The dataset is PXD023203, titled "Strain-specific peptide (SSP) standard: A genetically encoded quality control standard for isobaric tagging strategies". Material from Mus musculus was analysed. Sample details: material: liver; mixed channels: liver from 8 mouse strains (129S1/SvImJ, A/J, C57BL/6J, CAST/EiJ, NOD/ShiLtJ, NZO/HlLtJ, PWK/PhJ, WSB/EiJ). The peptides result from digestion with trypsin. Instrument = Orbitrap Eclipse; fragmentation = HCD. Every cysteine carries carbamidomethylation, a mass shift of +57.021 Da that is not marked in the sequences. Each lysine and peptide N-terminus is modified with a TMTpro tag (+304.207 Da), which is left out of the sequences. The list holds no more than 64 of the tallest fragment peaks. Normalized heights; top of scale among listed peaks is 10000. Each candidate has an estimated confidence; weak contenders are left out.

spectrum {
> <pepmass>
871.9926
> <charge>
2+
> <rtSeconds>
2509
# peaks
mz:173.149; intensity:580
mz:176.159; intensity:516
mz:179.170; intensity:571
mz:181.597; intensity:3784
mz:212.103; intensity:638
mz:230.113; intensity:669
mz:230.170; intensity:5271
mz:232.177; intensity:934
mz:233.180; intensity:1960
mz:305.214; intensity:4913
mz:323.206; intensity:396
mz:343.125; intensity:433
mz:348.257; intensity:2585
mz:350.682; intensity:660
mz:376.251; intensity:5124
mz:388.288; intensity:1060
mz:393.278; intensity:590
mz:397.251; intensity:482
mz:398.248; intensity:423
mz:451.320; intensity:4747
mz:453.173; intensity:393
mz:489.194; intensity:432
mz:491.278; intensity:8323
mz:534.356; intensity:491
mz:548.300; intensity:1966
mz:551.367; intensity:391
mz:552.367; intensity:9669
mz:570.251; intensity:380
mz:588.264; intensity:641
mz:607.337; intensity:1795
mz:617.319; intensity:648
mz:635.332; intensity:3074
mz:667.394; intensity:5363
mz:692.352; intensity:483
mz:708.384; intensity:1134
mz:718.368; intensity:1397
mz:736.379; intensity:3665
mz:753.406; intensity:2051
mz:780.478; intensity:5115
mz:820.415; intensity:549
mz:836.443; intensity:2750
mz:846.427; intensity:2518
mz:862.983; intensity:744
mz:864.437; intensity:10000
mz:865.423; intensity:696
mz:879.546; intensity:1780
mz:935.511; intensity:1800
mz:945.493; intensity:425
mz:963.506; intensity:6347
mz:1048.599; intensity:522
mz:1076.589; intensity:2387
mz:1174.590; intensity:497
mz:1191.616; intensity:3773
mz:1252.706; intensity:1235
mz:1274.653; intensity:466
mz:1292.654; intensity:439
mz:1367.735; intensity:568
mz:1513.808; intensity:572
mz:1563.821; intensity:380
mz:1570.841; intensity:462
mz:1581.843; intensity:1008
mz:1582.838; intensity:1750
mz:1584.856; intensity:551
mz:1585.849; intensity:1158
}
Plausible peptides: {"ADGSTQVIDTK": 0.99}
Calculated mass: 1741.9707 Da | Precursor error: -0.0 ppm | Bond coverage: 10 of 10 | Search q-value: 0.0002 | From protein: Dihydrolipoyl dehydrogenase, mitochondrial (Dld, O08749) | Observed mass: 1741.971 Da | Stretches of unproven order: none
Peak annotations: 212.10 (internal TQ-18), 230.11 (internal TQ), 305.21 (cleaved tag), 348.26 (a1), 376.25 (b1), 451.32 (y1), 491.28 (b2), 534.36 (y2-18), 548.30 (b3), 552.37 (y2), 607.34 (a4), 617.32 (b4-18), 635.33 (b4), 667.39 (y3), 708.38 (a5), 718.37 (b5-18), 736.38 (b5), 780.48 (y4), 836.44 (a6), 846.43 (b6-18), 862.98 (prec-18(2+)), 864.44 (b6), 879.55 (y5), 935.51 (a7), 945.49 (b7-18), 963.51 (b7), 1048.60 (a8), 1076.59 (b8), 1174.59 (b9-17), 1191.62 (b9), 1252.71 (y9), 1274.65 (b10-18), 1292.65 (b10), 1367.74 (y10)